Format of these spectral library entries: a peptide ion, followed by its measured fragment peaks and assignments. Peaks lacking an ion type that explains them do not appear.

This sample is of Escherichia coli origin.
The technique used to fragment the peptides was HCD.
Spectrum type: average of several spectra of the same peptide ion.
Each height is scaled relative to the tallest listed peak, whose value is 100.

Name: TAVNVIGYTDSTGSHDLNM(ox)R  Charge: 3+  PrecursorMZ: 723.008
173.092(100) "b2" / 1046.484(88) "y9" / 785.334(86) "y14 2+" / 841.875(68) "y15 2+" / 145.097(61) "a2" /
485.275(41) "b5" / 136.076(40) "imm. Y" / 386.204(38) "b4" / 753.336(37) "y14-CH4SO 2+" / 809.877(33) "b16 2+" /
175.120(30) "y1" / 272.161(28) "b3" / 675.290(28) "y12 2+" / 313.188(27) "VNV internal" / 229.119(24) "DL internal" /
945.422(23) "y8" / 201.124(22) "DL-CO internal" / 756.823(21) "y13 2+" / 881.422(19) "y8-CH4SO" / 567.252(18) "y10 2+" /
468.246(18) "b5-NH3" / 368.193(18) "b4-H2O" / 549.282(18) "y4" / 891.406(18) "y16 2+" / 1069.505(17) "y10-CH4SO" /
948.427(17) "y17 2+" / 801.369(17) "y6" / 724.821(16) "y13-CH4SO 2+" / 833.369(15) "y15-NH3 2+" / 369.177(15) "b4-NH3" /
1133.501(15) "y10" / 643.293(15) "y12-CH4SO 2+" / 664.307(15) "y5" / 193.097(14) "GY-CO internal" / 776.829(14) "y14-NH3 2+" /
776.334(13) "y14-H2O 2+" / 600.308(12) "y5-CH4SO" / 1184.526(12) "y11-CH4SO" / 982.468(12) "y9-CH4SO" / 737.367(12) "y6-CH4SO" /
254.150(12) "b3-H2O" / 888.395(12) "y7" / 285.156(11) "AVN internal" / 457.277(11) "a5" / 1248.534(11) "y11" /
221.092(11) "GY internal" / 624.766(11) "y11 2+" / 327.204(10) "NVI internal" / 832.870(9) "y15-H2O 2+" / 467.261(9) "b5-H2O"
Confidence in the match: confident